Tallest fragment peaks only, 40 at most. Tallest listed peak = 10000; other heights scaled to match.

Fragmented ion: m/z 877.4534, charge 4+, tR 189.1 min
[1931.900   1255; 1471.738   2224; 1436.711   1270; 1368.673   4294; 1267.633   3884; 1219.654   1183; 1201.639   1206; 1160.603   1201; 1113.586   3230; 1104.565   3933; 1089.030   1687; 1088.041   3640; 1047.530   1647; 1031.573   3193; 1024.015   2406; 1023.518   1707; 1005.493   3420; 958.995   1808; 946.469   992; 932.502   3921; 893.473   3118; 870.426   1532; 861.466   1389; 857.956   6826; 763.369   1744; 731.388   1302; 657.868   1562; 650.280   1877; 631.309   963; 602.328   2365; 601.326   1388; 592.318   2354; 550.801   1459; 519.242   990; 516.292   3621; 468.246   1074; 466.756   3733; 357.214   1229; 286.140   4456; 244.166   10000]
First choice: M[Oxidation]LLRYPAAVSTLEEMAPGTAFKPVIGDSSVDPK
Confidence: probable, 90%
Modified residues: oxidation on M1
Bond coverage: 11 of 32
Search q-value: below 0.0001
Order not shown by the fragments: M1-A7, S10-T11, P17-K22, P23-D31, P32-K33
Matched peaks:
[1931.900   1255 (?); 1471.738   2224 (?); 1436.711   1270 (?); 1368.673   4294 (?); 1267.633   3884 (?); 1219.654   1183 (b11); 1201.639   1206 (b11-H2O); 1160.603   1201 (?); 1113.586   3230 (y11); 1104.565   3933 (?); 1089.030   1687 (?); 1088.041   3640 (y21 2+); 1047.530   1647 (?); 1031.573   3193 (b9); 1024.015   2406 (y20 2+ M+1); 1023.518   1707 (y20 2+); 1005.493   3420 (?); 958.995   1808 (y19 2+); 946.469   992 (?); 932.502   3921 (b8); 893.473   3118 (y18 2+); 870.426   1532 (?); 861.466   1389 (b7); 857.956   6826 (y17 2+); 763.369   1744 (?); 731.388   1302 (b13 2+); 657.868   1562 (b12-H2O 2+); 650.280   1877 (?); 631.309   963 (?); 602.328   2365 (int PGTAFK); 601.326   1388 (b11-H2O 2+); 592.318   2354 (?); 550.801   1459 (b10-H2O 2+); 519.242   990 (?); 516.292   3621 (b9 2+); 468.246   1074 (?); 466.756   3733 (b8 2+); 357.214   1229 (?); 286.140   4456 (int IGD); 244.166   10000 (y2)]

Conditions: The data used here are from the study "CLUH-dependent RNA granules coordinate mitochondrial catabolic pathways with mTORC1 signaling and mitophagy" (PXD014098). Species: Mus musculus. Sample details: material: primary hepatocytes; genotype: liver-specific Cluh knockout. For digestion, trypsin was used. Instrument and fragmentation method: Q Exactive, HCD.